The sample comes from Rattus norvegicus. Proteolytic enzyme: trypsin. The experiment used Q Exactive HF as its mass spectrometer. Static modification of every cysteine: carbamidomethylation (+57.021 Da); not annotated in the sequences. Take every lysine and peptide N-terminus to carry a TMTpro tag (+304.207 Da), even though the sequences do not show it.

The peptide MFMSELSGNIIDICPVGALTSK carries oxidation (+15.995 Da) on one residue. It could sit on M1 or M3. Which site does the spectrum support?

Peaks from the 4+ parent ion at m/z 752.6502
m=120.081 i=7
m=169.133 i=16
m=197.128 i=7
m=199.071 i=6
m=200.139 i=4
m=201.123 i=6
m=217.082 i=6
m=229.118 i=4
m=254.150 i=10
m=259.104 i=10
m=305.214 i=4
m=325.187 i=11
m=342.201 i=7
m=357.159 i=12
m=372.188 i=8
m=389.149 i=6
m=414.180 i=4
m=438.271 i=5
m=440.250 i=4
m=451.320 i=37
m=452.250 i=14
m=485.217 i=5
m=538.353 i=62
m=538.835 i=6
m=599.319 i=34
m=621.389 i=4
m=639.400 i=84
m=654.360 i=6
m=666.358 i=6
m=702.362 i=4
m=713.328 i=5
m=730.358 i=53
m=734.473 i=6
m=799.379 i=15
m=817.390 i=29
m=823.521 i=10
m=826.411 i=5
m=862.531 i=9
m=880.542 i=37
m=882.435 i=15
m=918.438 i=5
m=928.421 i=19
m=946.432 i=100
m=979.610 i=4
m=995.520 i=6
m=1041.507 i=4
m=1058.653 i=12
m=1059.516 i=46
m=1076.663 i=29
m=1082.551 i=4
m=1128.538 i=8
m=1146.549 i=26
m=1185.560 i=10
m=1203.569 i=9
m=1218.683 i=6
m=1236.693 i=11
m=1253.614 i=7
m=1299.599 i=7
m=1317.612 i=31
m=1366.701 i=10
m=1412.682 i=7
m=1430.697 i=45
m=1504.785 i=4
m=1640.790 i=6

The site turns out to be M1: M(ox)FMSELSGNIIDICPVGALTSK. Judged by b1 at 452.250 and b2 at 599.319, the fit is to M1 and not to M3.

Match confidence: 0.99
Peak annotations: 120.08: immonium F, 169.13: internal-PV-CO, 197.13: internal-PV, 199.07: internal-SE-H2O, 201.12: internal-LS, 217.08: internal-SE, 229.12: internal-ID, 254.15: internal-PVG, 259.10: internal-SGN, 305.21: tag ion, 325.19: internal-PVGA, 342.20: internal-IID, 357.16: internal-CPV, 372.19: internal-LSGN, 389.15: internal-DIC, 414.18: internal-CPVG, 438.27: internal-PVGAL, 451.32: y1, 452.25: b1, 538.35: y2, 538.84: y8++, 599.32: b2, 621.39: y3-H2O, 639.40: y3, 666.36: b3-CH4SO, 702.36: a3, 730.36: b3, 734.47: y4-H2O, 799.38: b4-H2O, 817.39: b4, 823.52: y5, 862.53: y6-H2O, 880.54: y6, 882.44: b5-CH4SO, 918.44: a5, 928.42: b5-H2O, 946.43: b5, 979.61: y7, 995.52: b6-CH4SO, 1041.51: b6-H2O, 1058.65: y8-H2O, 1059.52: b6, 1076.66: y8, 1082.55: b7-CH4SO, 1128.54: b7-H2O, 1146.55: b7, 1185.56: b8-H2O, 1203.57: b8, 1218.68: y9-H2O, 1236.69: y9, 1253.61: b9-CH4SO, 1299.60: b9-H2O, 1317.61: b9, 1366.70: b10-CH4SO, 1412.68: b10-H2O, 1430.70: b10, 1640.79: b12-H2O